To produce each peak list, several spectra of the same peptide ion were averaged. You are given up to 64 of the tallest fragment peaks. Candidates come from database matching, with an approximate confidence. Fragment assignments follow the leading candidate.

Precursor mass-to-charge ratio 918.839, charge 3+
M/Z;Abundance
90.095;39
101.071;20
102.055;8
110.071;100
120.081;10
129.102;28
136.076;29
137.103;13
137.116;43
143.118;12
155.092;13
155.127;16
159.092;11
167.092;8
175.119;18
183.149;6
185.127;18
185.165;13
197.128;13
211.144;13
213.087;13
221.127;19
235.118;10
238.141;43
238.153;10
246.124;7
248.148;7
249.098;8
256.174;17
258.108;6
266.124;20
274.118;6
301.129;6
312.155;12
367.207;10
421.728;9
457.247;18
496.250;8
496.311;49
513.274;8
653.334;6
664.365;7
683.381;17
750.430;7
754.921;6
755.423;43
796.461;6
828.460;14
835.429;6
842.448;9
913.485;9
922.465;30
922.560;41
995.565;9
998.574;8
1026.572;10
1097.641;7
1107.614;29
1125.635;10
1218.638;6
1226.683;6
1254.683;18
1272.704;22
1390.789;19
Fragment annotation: {"155.127": "y1 +K[Label:13C(6)15N(2)]", "256.174": "y2 +T", "513.274": "y4 +QE", "683.381": "y6 +GL", "796.461": "y7 +I", "1107.614": "y10 +PDV", "238.153": "b2 +AR[Label:13C(6)15N(4)]", "842.448": "b7", "421.728": "b7^2+", "913.485": "b8 +A", "457.247": "b8^2+", "1026.572": "b9 +I", "1125.635": "b10 +V", "1254.683": "b11 +E", "137.116": "y1-H2O", "367.207": "y3-H2O", "496.250": "y4-NH3", "1218.638": "y11-NH3", "221.127": "b2-NH3", "998.574": "a9", "1097.641": "a10", "1226.683": "a11", "312.155": "internal PDV", "101.071": "Q immonium", "102.055": "E immonium", "110.071": "H immonium"}
Match: AR[Label:13C(6)15N(4)]PHQLEAIVEKHQPDVIGLQETK[Label:13C(6)15N(2)]
Probability correct: 99%
Alternative assignments: none in contention
Mods: a heavy SILAC label on R2 and a heavy SILAC label on K24; Theoretical neutral mass: 2753.4943 Da; Explained intensity: 41%; Bond coverage: 12 of 23; From protein: Exodeoxyribonuclease III (xthA, P09030); Location: 13-36; Taxon: Escherichia coli

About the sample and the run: The sample under study is from Escherichia coli. Peptides were fragmented with HCD.